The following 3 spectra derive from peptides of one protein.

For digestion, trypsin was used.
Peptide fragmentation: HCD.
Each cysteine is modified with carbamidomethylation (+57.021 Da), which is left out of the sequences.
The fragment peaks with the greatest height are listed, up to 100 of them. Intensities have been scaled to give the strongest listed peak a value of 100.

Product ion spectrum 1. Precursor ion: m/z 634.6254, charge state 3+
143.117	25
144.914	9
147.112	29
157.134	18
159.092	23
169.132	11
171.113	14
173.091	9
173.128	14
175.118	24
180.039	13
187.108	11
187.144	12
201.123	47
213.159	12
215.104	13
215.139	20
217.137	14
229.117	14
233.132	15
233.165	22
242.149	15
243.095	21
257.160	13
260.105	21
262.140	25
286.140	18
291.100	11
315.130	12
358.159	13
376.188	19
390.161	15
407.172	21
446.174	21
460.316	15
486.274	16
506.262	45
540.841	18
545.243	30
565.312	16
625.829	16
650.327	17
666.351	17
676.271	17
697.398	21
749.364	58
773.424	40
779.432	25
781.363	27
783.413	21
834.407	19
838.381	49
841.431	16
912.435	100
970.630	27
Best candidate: MQDAVMQSVYGWMIDK
Conf.: 99%
Ions assigned: 147.112 is y(1), 159.092 is imm. W, 260.105 is b(2), 262.140 is y(2), 286.140 is internal-DAV, 315.130 is internal-QDA, 407.172 is internal-YGW, 446.174 is b(4), 506.262 is y(4), 545.243 is b(5), 676.271 is b(6), 749.364 is y(6), 912.435 is y(7)

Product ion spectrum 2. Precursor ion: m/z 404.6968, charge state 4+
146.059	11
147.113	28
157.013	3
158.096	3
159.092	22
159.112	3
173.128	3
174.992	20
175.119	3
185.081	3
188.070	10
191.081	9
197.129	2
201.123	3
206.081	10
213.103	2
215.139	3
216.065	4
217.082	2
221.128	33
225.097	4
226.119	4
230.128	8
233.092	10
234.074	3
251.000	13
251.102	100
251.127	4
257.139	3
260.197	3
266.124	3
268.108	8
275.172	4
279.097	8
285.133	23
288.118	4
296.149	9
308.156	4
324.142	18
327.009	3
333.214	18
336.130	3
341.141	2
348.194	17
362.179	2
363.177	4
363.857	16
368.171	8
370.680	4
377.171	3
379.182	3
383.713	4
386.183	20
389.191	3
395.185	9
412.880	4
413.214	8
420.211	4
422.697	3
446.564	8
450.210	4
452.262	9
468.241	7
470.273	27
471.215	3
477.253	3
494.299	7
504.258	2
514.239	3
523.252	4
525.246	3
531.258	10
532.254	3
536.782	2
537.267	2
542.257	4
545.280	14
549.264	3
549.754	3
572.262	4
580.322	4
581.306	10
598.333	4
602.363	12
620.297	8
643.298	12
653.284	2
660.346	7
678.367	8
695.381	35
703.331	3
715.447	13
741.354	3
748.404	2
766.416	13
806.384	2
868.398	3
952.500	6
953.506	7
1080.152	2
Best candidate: DYTFHWAPQHSVK
Conf.: 99%
Ions assigned: 147.113 is y(1), 159.092 is imm. W, 225.097 is internal-HS, 226.119 is internal-PQ, 251.102 is a(2), 257.139 is internal-FH-CO, 266.124 is internal-QH, 279.097 is b(2), 285.133 is internal-FH, 333.214 is y(3), 348.194 is y(6)²⁺, 363.177 is internal-PQH, 363.857 is y(9)³⁺, 368.171 is internal-TFH-H2O, 383.713 is y(7)²⁺, 386.183 is internal-TFH, 395.185 is internal-HWA, 412.880 is y(10)³⁺, 446.564 is y(11)³⁺, 450.210 is internal-PQHS, 452.262 is y(4)-H2O, 468.241 is y(8)-NH3²⁺, 470.273 is y(4), 471.215 is internal-FHW, 545.280 is y(9)²⁺, 572.262 is internal-TFHW, 580.322 is y(5)-H2O, 581.306 is y(5)-NH3, 598.333 is y(5), 695.381 is y(6), 748.404 is y(7)-H2O, 766.416 is y(7), 952.500 is y(8), 953.506 is y(8) M+1

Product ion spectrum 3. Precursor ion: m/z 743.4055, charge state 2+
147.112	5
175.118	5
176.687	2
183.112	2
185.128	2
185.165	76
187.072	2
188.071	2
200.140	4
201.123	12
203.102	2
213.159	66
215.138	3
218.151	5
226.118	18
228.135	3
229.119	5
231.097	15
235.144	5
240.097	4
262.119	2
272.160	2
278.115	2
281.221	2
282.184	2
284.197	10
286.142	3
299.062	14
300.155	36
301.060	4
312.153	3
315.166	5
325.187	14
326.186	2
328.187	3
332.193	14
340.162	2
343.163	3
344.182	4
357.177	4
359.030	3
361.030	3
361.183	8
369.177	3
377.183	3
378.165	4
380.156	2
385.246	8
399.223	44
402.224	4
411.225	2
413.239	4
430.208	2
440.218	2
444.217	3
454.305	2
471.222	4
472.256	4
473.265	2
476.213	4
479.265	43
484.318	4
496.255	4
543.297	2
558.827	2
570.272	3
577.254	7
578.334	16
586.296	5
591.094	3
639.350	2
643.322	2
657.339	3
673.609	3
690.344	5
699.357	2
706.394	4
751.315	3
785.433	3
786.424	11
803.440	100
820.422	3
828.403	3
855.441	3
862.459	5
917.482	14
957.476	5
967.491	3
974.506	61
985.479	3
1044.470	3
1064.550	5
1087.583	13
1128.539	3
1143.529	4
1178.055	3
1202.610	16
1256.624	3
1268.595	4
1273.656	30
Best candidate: VLADIGNPQVFNAK
Conf.: 99%
Ions assigned: 147.112 is y(1), 185.128 is internal-LA, 185.165 is a(2), 187.072 is internal-AD, 200.140 is y(2)-H2O, 201.123 is y(2)-NH3, 213.159 is b(2), 218.151 is y(2), 226.118 is internal-PQ, 228.135 is internal-QV, 229.119 is internal-DI, 262.119 is internal-FN, 284.197 is b(3), 300.155 is internal-LAD, 315.166 is y(3)-NH3, 325.187 is internal-PQV, 332.193 is y(3), 340.162 is internal-NPQ, 357.177 is internal-ADIG, 399.223 is b(4), 402.224 is y(7)²⁺, 413.239 is internal-LADI, 472.256 is internal-PQVF, 479.265 is y(4), 578.334 is y(5), 586.296 is internal-PQVFN, 657.339 is internal-PQVFNA, 706.394 is y(6), 786.424 is y(7)-NH3, 803.440 is y(7), 917.482 is y(8), 957.476 is y(9)-NH3, 974.506 is y(9), 1087.583 is y(10), 1202.610 is y(11), 1256.624 is y(12)-NH3, 1273.656 is y(12)

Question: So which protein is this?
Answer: Uncharacterized protein (B9G79_04000, A0A1Z3N5P7, Bdellovibrio bacteriovorus).

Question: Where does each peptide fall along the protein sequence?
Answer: VLADIGNPQVFNAK (46-59), MQDAVMQSVYGWMIDK (370-385), DYTFHWAPQHSVK (386-398).

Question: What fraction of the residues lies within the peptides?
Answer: 43 of its 509 residues (8%).